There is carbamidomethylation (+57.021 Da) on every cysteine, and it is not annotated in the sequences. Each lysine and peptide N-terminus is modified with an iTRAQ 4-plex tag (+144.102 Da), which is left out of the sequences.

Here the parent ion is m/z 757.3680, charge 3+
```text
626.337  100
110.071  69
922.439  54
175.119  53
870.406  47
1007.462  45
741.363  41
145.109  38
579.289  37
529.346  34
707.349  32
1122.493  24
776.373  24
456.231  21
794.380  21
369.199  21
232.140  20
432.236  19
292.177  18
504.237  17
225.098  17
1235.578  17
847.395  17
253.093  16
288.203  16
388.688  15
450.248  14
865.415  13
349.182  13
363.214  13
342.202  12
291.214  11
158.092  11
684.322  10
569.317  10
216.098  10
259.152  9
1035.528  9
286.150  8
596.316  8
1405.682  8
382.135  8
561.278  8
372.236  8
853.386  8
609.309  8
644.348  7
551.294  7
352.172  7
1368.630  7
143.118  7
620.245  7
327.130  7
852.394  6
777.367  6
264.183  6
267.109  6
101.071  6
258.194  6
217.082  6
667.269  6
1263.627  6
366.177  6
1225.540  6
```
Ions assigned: [(101.07, "imm(Q)"), (110.07, "imm(H)"), (145.11, "cleaved tag"), (158.09, "y1-NH3+"), (175.12, "y1+"), (216.10, "internal QS"), (217.08, "internal SE"), (225.10, "internal SH"), (232.14, "y2+"), (253.09, "internal DH"), (264.18, "a1+"), (267.11, "internal HE"), (292.18, "b1+"), (342.20, "internal LLD"), (352.17, "y3-NH3+"), (363.21, "b2+"), (366.18, "internal LDH"), (369.20, "y3+"), (382.14, "internal DHE"), (432.24, "b3-H2O+"), (450.25, "b3+"), (456.23, "y4+"), (504.24, "y9++"), (551.29, "a4+"), (561.28, "b4-H2O+"), (569.32, "y5+"), (579.29, "b4+"), (609.31, "y6-NH3+"), (626.34, "y6+"), (707.35, "b5+"), (741.36, "y7+"), (776.37, "b6-H2O+"), (794.38, "b6+"), (852.39, "y8-H2O+"), (853.39, "y8-NH3+"), (865.42, "b7+"), (870.41, "y8+"), (922.44, "b8+"), (1007.46, "y9+"), (1035.53, "b9+"), (1122.49, "y10+"), (1235.58, "y11+"), (1263.63, "b11+"), (1405.68, "y13+")]
Top candidate: FASEQSAGLLDHEDGISHGR
Posterior probability: 0.99
PTMs: only the fixed ones; Molecular formula: C93[13C]3H148N29[15N]O34; Theoretical neutral mass: 2269.0845 Da; Cleavages seen: 19 of 19; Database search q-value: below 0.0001; Species: Mus musculus; Neutral mass: 2269.082 Da

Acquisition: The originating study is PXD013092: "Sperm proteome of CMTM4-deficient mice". Biological source: Mus musculus. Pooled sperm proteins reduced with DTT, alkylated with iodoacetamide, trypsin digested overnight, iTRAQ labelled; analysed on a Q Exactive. The sample: material: sperm; itraq mix: Cmtm4 knockout and wild type. Enzymatic digestion was performed using trypsin. The mass spectrometer used for acquisition was Q Exactive.